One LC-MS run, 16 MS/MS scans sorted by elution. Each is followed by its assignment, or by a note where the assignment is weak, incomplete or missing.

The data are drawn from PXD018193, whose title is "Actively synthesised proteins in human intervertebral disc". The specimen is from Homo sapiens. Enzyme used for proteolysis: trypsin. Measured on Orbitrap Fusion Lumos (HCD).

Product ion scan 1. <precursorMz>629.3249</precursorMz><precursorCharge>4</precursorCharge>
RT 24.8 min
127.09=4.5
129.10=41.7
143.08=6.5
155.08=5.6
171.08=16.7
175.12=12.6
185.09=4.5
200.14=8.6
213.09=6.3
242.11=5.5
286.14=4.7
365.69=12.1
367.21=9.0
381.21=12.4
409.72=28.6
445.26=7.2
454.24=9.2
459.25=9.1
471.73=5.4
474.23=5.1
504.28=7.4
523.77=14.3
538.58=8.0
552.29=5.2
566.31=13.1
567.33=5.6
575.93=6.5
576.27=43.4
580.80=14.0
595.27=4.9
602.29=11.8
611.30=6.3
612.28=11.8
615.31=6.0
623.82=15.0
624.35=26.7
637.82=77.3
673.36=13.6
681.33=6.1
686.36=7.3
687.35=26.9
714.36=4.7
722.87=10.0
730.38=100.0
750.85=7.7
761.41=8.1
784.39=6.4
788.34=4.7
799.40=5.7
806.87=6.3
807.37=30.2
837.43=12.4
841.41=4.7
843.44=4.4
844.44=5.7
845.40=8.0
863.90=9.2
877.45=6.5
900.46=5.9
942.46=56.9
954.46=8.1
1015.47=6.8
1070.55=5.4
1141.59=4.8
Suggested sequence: not identified

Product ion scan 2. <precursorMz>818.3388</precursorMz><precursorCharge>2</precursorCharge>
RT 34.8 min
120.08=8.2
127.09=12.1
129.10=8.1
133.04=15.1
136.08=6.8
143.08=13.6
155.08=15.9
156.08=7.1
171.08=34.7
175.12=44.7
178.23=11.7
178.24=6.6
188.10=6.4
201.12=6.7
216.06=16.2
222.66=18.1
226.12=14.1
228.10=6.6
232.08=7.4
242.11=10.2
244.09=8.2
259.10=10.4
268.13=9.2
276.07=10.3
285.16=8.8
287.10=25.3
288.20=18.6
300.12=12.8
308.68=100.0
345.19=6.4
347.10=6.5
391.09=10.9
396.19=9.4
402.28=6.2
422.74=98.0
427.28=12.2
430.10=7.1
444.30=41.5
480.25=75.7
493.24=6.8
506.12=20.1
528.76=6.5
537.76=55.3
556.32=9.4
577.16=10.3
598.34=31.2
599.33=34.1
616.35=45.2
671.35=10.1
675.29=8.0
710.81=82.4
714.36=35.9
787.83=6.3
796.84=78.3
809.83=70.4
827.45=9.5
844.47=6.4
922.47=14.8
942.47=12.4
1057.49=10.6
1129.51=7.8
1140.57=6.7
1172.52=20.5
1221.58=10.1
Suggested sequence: [+43.0058]-GDAC[+57.0215]DDDIDGDRIR
Estimated confidence: probable, 85%
Mass error: +2.4 ppm
Matched intensity: 62%
Protein's organism: Homo sapiens
Identified fragments:
  175.12 y(1) +R
  288.20 y(2) +I
  444.30 y(3) +R
  616.35 y(5) +GD
  844.47 y(7) +ID
  422.74 y(7)^2
  480.25 y(8)^2 +D
  537.76 y(9)^2 +D
  675.29 y(11)^2 +C[+57.0215]D
  710.81 y(12)^2 +A
  216.06 b(2) +[+43.0058]-GD
  287.10 b(3) +A
  427.28 y(3)-17
  598.34 y(5)-18
  599.33 y(5)-17
  714.36 y(6)-17
  827.45 y(7)-17
  942.47 y(8)-17
  1057.49 y(9)-17
  528.76 y(9)-18^2
  1172.52 y(10)-17
  259.10 a(3)
  809.83 prec-17^2
  232.08 int. AC[+57.0215]
  276.07 int. C[+57.0215]D
  347.10 int. DAC[+57.0215]
  391.09 int. C[+57.0215]DD
  506.12 int. C[+57.0215]DDD
  133.04 immonium C(cam)

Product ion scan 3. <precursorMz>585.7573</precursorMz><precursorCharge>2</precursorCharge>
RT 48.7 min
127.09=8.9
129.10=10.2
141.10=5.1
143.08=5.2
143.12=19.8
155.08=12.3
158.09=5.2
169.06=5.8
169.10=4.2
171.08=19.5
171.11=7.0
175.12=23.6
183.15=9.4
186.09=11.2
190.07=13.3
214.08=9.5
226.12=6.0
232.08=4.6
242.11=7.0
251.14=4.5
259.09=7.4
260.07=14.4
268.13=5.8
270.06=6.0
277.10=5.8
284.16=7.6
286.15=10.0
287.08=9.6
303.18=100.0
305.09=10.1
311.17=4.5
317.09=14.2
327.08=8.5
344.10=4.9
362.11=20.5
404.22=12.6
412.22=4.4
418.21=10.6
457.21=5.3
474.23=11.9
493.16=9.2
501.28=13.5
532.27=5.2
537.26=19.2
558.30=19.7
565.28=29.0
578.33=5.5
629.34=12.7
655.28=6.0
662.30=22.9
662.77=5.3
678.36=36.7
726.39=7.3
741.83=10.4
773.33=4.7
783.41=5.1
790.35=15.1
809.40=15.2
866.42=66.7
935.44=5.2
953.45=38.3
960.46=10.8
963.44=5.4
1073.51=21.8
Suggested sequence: [+57.0215]-C[+57.0215]SGMLFDQR
Estimated confidence: probable, 90%
Mass error: +3.7 ppm
Matched intensity: 48%
Protein's organism: Homo sapiens
Identified fragments:
  175.12 y(1) +R
  303.18 y(2) +Q
  418.21 y(3) +D
  565.28 y(4) +F
  678.36 y(5) +L
  809.40 y(6) +M
  866.42 y(7) +G
  953.45 y(8) +S
  305.09 b(2) +[+57.0215]-C[+57.0215]S
  362.11 b(3) +G
  493.16 b(4) +M
  158.09 y(1)-17
  286.15 y(2)-17
  935.44 y(8)-18
  287.08 b(2)-18
  344.10 b(3)-18
  190.07 a(1)
  277.10 a(2)

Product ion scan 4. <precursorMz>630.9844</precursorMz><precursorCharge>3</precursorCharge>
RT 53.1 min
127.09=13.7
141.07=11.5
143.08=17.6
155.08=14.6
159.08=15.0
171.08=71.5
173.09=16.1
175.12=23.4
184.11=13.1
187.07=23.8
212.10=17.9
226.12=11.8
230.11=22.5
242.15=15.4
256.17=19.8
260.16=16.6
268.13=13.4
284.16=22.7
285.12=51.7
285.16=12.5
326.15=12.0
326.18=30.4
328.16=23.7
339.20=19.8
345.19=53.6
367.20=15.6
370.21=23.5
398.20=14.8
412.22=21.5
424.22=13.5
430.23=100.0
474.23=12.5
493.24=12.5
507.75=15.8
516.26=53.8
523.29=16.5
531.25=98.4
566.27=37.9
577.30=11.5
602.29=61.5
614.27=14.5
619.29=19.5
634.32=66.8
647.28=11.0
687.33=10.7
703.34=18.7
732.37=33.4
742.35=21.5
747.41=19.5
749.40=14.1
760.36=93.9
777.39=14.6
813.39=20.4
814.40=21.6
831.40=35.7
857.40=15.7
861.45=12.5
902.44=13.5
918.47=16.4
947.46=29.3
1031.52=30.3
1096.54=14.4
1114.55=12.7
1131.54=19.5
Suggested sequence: unassigned

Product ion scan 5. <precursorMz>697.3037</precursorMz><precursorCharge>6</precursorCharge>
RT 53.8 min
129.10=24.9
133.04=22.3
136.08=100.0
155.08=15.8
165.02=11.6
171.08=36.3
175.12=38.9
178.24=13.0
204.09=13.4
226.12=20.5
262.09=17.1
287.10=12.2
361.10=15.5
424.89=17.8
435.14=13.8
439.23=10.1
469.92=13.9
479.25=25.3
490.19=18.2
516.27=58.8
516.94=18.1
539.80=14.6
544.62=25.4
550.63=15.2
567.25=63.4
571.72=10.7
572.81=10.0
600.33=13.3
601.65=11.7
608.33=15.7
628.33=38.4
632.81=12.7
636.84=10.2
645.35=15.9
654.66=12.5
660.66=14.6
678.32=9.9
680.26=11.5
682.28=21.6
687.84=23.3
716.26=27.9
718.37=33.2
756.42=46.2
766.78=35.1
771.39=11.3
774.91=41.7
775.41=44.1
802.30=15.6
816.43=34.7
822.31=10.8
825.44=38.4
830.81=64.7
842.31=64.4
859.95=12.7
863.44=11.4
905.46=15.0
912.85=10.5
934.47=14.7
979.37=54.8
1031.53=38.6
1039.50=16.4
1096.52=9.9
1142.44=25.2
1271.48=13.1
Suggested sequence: RC[+57.0215]PTLKPPQHGYLTC[+57.0215]TSAGDNYGATC[+57.0215]EYHC[+57.0215]DGGYDR isolated at M+1
Estimated confidence: secure, 98%
Matched intensity: 67%
Protein's organism: Homo sapiens
Identified fragments:
  175.12 y(1) +R
  567.25 y(5)
  682.28 y(6) +D
  842.31 y(7) +C[+57.0215]
  979.37 y(8) +H
  490.19 y(8)^2
  1142.44 y(9) +Y
  571.72 y(9)^2
  1271.48 y(10) +E
  716.26 y(11)^2 +C[+57.0215]
  766.78 y(12)^2 +T
  802.30 y(13)^2 +A
  830.81 y(14)^2 +G
  628.33 b(5)
  756.42 b(6) +K
  539.80 b(9)^2 +PPQ
  608.33 b(10)^2 +H
  636.84 b(11)^2 +G
  424.89 b(11)^3
  718.37 b(12)^2 +Y
  479.25 b(12)^3
  774.91 b(13)^2 +L
  516.94 b(13)^3
  825.44 b(14)^2 +T
  550.63 b(14)^3
  905.46 b(15)^2 +C[+57.0215]
  816.43 b(14)-18^2
  600.33 a(5)
  226.12 int. PQ
  262.09 int. TC[+57.0215]
  287.10 int. GDN
  133.04 immonium C(cam)
  136.08 immonium Y
  775.41 b(13)^2 iso1

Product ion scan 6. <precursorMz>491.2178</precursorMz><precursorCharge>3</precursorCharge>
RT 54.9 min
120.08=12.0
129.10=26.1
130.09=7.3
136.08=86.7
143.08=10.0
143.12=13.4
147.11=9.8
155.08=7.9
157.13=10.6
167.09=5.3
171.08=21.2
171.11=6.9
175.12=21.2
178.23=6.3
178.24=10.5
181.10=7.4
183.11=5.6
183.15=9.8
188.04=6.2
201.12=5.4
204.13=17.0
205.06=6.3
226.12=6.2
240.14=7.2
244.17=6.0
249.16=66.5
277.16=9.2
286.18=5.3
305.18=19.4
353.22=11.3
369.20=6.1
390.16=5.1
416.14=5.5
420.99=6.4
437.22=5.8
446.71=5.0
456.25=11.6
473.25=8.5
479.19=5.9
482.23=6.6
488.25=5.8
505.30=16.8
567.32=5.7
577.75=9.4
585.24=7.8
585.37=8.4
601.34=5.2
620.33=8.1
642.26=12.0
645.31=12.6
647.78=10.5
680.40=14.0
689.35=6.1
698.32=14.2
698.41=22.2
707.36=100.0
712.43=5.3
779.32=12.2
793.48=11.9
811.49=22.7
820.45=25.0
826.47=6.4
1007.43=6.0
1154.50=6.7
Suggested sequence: LGM[+15.9949]FDLHYC[+57.0215]D[+57.0215]K
Estimated confidence: uncertain, 45%
Runners-up: LGM[+15.9949]FDLH[+57.0215]YC[+57.0215]DK [outside chance, 30%]
These differ only in where the modification sits.
Identified fragments for the leading candidate:
  147.11 y(1) +K
  479.19 y(3) +C[+57.0215]D[+57.0215]
  642.26 y(4) +Y
  779.32 y(5) +H
  390.16 y(5)^2
  446.71 y(6)^2 +L
  1007.43 y(7) +D
  1154.50 y(8) +F
  577.75 y(8)^2
  171.11 b(2) +LG
  129.10 y(1)-18
  130.09 y(1)-17
  143.12 a(2)
  120.08 immonium F
  136.08 immonium Y

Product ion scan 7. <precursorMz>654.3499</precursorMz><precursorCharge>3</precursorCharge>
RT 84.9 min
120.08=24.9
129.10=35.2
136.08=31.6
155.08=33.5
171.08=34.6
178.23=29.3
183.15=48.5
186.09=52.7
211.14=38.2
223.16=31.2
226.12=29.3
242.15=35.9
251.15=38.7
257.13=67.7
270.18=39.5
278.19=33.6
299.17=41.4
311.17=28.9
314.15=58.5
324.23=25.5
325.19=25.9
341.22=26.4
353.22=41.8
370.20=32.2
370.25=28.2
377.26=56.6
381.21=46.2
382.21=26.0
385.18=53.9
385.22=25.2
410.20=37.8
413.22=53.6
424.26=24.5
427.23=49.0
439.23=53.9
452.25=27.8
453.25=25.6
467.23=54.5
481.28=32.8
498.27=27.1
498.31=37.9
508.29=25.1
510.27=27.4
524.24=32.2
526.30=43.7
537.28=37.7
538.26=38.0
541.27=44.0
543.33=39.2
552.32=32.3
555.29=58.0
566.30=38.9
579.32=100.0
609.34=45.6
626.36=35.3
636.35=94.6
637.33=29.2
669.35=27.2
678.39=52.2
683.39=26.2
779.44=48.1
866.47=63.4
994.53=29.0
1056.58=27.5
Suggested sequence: EESPLLIGQQSTVSDVPR[+6.0201]
Estimated confidence: probable, 90%
Mass error: +3.6 ppm
Matched intensity: 19%
Protein's organism: Homo sapiens
Identified fragments:
  278.19 y(2) +PR[+6.0201]
  377.26 y(3) +V
  579.32 y(5) +SD
  678.39 y(6) +V
  779.44 y(7) +T
  866.47 y(8) +S
  994.53 y(9) +Q
  669.35 b(6)
  381.21 y(7)-18^2
  538.26 b(5)-18

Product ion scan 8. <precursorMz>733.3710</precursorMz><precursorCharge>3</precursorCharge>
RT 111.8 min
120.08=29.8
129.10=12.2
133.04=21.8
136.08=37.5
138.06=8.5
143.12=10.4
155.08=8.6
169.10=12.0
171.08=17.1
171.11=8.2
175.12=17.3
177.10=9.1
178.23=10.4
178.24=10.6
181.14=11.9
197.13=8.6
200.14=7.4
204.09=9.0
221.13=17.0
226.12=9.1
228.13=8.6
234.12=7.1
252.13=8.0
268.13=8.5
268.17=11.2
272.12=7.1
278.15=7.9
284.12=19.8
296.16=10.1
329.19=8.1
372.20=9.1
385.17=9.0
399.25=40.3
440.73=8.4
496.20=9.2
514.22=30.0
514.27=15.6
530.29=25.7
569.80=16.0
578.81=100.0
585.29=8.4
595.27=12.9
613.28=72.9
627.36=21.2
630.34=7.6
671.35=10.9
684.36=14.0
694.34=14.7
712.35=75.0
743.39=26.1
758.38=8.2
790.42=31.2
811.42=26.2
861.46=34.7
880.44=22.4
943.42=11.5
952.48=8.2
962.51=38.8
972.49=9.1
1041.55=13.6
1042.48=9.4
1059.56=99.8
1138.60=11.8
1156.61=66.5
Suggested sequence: VPADTEVVC[+57.0215]APPTAYIDFAR[+6.0201]
Estimated confidence: secure, 99%
Mass error: +4.1 ppm
Matched intensity: 74%
Protein's organism: Homo sapiens
Identified fragments:
  181.14 y(1) +R[+6.0201]
  399.25 y(3) +FA
  514.27 y(4) +D
  627.36 y(5) +I
  790.42 y(6) +Y
  861.46 y(7) +A
  962.51 y(8) +T
  1059.56 y(9) +P
  530.29 y(9)^2
  1156.61 y(10) +P
  578.81 y(10)^2
  694.34 y(12)^2 +C[+57.0215]A
  197.13 b(2) +VP
  268.17 b(3) +A
  613.28 b(6) +DTE
  712.35 b(7) +V
  811.42 b(8) +V
  1042.48 b(10) +C[+57.0215]A
  1041.55 y(9)-18
  1138.60 y(10)-18
  569.80 y(10)-18^2
  595.27 b(6)-18
  585.29 a(6)
  684.36 a(7)
  169.10 int. PA
  278.15 int. PPT-18
  284.12 int. PAD
  296.16 int. PPT
  385.17 int. PADT
  514.22 int. PADTE
  120.08 immonium F
  133.04 immonium C(cam)
  136.08 immonium Y

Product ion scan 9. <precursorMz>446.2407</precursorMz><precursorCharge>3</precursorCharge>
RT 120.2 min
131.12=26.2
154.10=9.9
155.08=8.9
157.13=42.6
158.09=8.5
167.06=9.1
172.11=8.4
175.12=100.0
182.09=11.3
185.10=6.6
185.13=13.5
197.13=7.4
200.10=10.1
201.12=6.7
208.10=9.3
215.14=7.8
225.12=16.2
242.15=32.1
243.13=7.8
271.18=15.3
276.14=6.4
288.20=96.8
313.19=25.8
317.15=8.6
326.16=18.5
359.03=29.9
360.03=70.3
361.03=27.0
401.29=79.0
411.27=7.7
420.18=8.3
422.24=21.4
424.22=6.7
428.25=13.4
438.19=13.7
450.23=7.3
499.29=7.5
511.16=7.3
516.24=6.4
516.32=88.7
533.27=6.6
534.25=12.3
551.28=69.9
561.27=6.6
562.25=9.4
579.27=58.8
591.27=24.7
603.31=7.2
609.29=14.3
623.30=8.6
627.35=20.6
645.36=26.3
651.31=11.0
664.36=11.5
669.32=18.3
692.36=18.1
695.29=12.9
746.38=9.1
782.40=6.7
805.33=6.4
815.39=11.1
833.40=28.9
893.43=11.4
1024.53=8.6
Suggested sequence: unassigned

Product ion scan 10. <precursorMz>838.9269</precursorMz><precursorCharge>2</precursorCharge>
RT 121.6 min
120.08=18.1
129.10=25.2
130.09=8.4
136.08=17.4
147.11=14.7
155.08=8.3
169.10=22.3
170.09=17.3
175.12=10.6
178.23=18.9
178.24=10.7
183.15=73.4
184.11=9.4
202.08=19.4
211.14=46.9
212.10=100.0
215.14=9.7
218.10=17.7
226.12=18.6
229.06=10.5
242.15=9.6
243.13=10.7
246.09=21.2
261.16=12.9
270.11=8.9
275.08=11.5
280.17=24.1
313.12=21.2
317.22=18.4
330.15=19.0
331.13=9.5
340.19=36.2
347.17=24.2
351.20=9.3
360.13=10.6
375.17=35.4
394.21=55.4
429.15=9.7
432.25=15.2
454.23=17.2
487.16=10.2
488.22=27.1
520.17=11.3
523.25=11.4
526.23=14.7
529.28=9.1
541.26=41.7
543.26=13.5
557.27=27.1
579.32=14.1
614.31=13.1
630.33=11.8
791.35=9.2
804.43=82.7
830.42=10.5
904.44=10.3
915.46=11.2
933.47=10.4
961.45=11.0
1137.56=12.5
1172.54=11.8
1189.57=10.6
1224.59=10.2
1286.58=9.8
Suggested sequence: no reliable match

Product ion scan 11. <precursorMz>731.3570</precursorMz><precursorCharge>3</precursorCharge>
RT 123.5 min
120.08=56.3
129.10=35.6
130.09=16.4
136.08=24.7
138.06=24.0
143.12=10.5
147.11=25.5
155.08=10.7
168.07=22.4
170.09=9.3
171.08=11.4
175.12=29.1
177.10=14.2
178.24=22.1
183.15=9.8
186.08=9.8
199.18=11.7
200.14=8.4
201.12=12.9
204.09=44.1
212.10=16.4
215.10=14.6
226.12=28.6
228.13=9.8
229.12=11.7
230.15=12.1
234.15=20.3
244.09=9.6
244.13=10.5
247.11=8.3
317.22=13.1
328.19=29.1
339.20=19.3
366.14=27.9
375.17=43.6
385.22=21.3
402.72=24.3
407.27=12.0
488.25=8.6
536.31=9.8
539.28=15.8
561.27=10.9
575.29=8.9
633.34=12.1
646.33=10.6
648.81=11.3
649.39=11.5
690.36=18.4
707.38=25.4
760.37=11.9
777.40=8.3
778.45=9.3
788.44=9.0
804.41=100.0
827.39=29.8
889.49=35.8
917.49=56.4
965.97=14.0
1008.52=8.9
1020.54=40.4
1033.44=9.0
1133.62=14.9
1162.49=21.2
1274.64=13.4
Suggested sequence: RLDFTGNLIEDIEDGTFSK and a sodium ion in place of a proton (+21.982 Da), position not fixed by the fragments
Estimated confidence: probable, 90%
Protein's organism: Homo sapiens
Identified fragments:
  147.11 y(1) +K
  234.15 y(2) +S
  539.28 y(5) +GTF
  1033.44 y(9)
  1162.49 y(10) +E
  385.22 b(3) +RLD
  633.34 b(5) +FT
  690.36 b(6) +G
  804.41 b(7) +N
  917.49 b(8) +L
  1274.64 b(11) +IED
  827.39 b(14)^2 +IE[+21.9819]D
  129.10 y(1)-18
  130.09 y(1)-17
  889.49 a(8)
  120.08 immonium F

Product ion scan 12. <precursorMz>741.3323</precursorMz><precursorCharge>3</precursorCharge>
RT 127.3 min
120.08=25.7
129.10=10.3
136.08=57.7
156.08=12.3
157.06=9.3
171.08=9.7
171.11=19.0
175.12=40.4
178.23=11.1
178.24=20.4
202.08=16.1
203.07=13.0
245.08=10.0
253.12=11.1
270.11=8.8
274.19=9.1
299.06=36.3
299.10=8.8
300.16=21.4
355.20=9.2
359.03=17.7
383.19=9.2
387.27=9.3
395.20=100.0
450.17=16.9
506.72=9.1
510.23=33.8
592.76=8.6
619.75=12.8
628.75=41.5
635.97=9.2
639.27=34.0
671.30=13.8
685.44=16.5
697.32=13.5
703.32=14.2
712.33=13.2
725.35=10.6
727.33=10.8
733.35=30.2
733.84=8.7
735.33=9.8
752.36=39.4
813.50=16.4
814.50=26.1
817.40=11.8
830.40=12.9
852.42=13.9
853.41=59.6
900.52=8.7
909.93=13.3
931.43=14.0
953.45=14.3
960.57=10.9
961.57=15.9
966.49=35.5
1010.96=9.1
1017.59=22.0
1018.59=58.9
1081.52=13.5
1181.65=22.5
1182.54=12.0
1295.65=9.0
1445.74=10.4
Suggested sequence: no confident match

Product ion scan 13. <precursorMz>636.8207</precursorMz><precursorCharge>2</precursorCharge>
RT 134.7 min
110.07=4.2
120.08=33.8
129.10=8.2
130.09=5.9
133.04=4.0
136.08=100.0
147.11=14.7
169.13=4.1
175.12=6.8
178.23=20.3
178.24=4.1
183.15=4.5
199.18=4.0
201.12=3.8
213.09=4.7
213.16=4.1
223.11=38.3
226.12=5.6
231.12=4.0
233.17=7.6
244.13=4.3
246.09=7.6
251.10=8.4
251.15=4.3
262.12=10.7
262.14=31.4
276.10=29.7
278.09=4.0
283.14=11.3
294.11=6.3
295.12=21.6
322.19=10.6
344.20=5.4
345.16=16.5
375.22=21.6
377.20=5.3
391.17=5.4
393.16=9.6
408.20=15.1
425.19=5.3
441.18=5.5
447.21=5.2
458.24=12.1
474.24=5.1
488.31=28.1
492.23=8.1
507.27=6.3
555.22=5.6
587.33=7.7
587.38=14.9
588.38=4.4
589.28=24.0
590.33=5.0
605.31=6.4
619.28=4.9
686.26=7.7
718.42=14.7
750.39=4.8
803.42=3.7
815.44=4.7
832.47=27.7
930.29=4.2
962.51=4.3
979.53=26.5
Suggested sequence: [+43.0058]-SYFNMVLIDK
Estimated confidence: probable, 90%
Mass error: +3.8 ppm
Matched intensity: 63%
Protein's organism: Homo sapiens
Identified fragments:
  147.11 y(1) +K
  262.14 y(2) +D
  375.22 y(3) +I
  488.31 y(4) +L
  587.38 y(5) +V
  718.42 y(6) +M
  832.47 y(7) +N
  979.53 y(8) +F
  294.11 b(2) +[+43.0058]-SY
  441.18 b(3) +F
  555.22 b(4) +N
  686.26 b(5) +M
  129.10 y(1)-18
  130.09 y(1)-17
  244.13 y(2)-18
  815.44 y(7)-17
  962.51 y(8)-17
  276.10 b(2)-18
  213.16 int. VL
  231.12 int. MV
  246.09 int. NM
  262.12 int. FN
  344.20 int. MVL
  345.16 int. NMV
  393.16 int. FNM
  425.19 int. YFN
  458.24 int. NMVL
  492.23 int. FNMV
  120.08 immonium F
  136.08 immonium Y

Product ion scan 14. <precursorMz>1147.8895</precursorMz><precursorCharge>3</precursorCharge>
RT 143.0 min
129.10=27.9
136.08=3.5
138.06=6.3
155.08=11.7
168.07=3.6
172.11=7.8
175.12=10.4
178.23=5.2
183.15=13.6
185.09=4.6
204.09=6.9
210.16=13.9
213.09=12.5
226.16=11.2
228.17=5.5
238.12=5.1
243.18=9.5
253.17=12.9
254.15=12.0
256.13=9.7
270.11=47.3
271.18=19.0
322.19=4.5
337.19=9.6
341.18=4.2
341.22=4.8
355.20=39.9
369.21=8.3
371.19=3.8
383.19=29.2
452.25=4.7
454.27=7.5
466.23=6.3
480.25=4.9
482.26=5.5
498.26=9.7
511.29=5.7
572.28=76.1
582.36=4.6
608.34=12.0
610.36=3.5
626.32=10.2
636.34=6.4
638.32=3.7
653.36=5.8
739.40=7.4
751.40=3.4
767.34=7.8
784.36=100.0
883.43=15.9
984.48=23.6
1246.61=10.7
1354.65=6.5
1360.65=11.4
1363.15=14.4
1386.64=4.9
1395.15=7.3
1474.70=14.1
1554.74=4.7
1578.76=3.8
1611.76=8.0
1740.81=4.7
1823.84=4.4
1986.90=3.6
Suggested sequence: [+43.0058]-KVPDGLPSALEQLYM[+15.9949]EHNNVYTVPDSYFR
Estimated confidence: probable, 85%
Runners-up: [+43.0058]-KVPDGLP[+15.9949]SALEQLYMEHNNVYTVPDSYFR [outside chance, 5%]
These differ only in where the modification sits.
Mass error: +3.5 ppm
Matched intensity: 76%
Protein's organism: Homo sapiens
Identified fragments for the leading candidate:
  175.12 y(1) +R
  322.19 y(2) +F
  572.28 y(4) +SY
  784.36 y(6) +PD
  883.43 y(7) +V
  984.48 y(8) +T
  1246.61 y(10) +VY
  1360.65 y(11) +N
  1474.70 y(12) +N
  1611.76 y(13) +H
  1740.81 y(14) +E
  1395.15 y(23)^2
  172.11 b(1) +[+43.0058]-K
  271.18 b(2) +V
  653.36 b(6)
  511.29 b(10)^2
  767.34 y(6)-17
  1823.84 y(15)-64
  1986.90 y(16)-64
  1363.15 y(23)-64^2
  1386.64 y(23)-17^2
  253.17 b(2)-18
  254.15 b(2)-17
  466.23 b(4)-17
  636.34 b(6)-17
  243.18 a(2)
  185.09 int. PS
  213.09 int. PD
  238.12 int. PSA-18
  256.13 int. PSA
  270.11 int. PDG
  355.20 int. GLPS
  369.21 int. LPSA
  371.19 int. LEQ
  383.19 int. PDGL
  480.25 int. PDGLP
  498.26 int. PSALE
  626.32 int. PSALEQ
  136.08 immonium Y

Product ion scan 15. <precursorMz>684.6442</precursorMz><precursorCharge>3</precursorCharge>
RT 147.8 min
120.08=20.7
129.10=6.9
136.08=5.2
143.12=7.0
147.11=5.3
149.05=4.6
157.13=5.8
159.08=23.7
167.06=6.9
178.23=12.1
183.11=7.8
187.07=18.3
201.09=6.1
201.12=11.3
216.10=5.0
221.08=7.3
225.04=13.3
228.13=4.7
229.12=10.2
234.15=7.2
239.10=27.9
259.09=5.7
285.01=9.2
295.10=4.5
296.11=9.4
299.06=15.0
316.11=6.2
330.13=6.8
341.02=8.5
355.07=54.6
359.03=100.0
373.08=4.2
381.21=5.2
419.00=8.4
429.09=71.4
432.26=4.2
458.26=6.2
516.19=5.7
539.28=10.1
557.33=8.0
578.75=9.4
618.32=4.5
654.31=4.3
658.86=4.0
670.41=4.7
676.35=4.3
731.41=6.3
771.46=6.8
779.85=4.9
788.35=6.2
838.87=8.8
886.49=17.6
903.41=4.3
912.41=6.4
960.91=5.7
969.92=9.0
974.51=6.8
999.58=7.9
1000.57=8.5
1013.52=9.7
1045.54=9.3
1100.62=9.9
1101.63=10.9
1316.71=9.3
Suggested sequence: LDFTGNLIEDIEDGTFSK plus a calcium ion in place of two protons (+37.947 Da), site not determined
Estimated confidence: favoured, 75%
Identified fragments:
  147.11 y(1) +K
  234.15 y(2) +S
  381.21 y(3) +F
  539.28 y(5) +GT
  654.31 y(6) +D
  788.35 y(14)^2
  838.87 y(15)^2 +T
  912.41 y(16)^2 +F
  969.92 y(17)^2 +D
  229.12 b(2) +LD
  129.10 y(1)-18
  903.41 y(16)-18^2
  960.91 y(17)-18^2
  201.12 a(2)
  120.08 immonium F

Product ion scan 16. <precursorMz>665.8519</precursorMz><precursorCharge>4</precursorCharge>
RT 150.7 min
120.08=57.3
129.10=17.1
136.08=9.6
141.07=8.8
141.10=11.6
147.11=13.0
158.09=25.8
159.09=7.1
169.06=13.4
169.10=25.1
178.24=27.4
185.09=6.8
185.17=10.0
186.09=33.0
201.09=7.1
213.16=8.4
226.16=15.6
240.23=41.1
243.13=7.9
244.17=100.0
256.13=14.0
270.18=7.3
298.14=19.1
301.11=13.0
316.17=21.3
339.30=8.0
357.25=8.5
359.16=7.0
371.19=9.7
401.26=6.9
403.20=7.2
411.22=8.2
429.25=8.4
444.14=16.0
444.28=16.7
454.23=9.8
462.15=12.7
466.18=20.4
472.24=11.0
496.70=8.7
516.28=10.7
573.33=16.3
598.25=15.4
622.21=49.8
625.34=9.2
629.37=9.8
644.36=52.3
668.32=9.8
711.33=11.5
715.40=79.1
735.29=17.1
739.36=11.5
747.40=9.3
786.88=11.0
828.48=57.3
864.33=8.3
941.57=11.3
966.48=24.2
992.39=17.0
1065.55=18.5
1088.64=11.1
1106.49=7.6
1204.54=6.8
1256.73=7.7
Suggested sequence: NADPAELEQIVLSPAFILAAESLPK with an aluminium ion in place of three protons (+23.958 Da); the site is not settled
Estimated confidence: probable, 90%
Protein's organism: Homo sapiens
Identified fragments:
  147.11 y(1) +K
  244.17 y(2) +P
  357.25 y(3) +L
  444.28 y(4) +S
  573.33 y(5) +E
  644.36 y(6) +A
  715.40 y(7) +A
  828.48 y(8) +L
  941.57 y(9) +I
  1088.64 y(10) +F
  1256.73 y(12) +PA
  186.09 b(2) +NA
  301.11 b(3) +D
  622.21 b(6) +PAE[+23.9581]
  735.29 b(7) +L
  864.33 b(8) +E
  992.39 b(9) +Q
  1204.54 b(11) +IV
  129.10 y(1)-18
  226.16 y(2)-18
  169.06 b(2)-17
  158.09 a(2)
  141.10 int. PA-28
  169.10 int. PA
  185.09 int. SP
  185.17 int. IV-28
  201.09 int. AE
  213.16 int. IV
  243.13 int. LE
  256.13 int. SPA
  316.17 int. PAF
  359.16 int. AAES
  371.19 int. LEQ
  403.20 int. SPAF
  429.25 int. PAFI
  120.08 immonium F